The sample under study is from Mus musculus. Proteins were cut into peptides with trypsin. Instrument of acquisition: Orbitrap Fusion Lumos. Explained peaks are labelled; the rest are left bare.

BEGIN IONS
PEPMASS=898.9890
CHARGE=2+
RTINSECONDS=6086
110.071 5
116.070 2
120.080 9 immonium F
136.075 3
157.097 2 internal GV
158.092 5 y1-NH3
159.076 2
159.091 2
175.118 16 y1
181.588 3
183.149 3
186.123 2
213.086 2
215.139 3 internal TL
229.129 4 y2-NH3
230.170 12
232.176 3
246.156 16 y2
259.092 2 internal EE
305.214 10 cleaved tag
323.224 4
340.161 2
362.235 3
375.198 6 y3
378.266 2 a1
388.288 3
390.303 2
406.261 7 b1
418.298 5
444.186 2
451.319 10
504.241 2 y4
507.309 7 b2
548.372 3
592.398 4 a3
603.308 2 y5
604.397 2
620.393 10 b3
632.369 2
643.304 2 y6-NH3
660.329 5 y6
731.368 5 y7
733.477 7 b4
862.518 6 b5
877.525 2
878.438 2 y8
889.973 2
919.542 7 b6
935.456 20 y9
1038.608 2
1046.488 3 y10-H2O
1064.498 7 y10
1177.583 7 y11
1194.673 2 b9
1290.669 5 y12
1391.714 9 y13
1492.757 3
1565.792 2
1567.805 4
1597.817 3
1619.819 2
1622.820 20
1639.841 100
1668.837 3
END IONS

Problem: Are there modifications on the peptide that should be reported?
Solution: Yes, list a TMTpro tag on the N-terminus.

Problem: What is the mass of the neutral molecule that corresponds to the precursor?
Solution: 1795.963 Da [(m/z − 1.00728) × 2].

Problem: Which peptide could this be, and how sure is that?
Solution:
- (tmtpro)-TTLLEGFAGVEEAR, very high

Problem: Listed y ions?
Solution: y1, y2, y3, y4, y5, y6, y7, y8, y9, y10, y11, y12 and y13.

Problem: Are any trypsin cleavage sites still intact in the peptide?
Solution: Zero.

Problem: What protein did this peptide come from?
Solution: Nuclear pore complex protein Nup214 (Nup214, Q80U93), residues 764 to 777.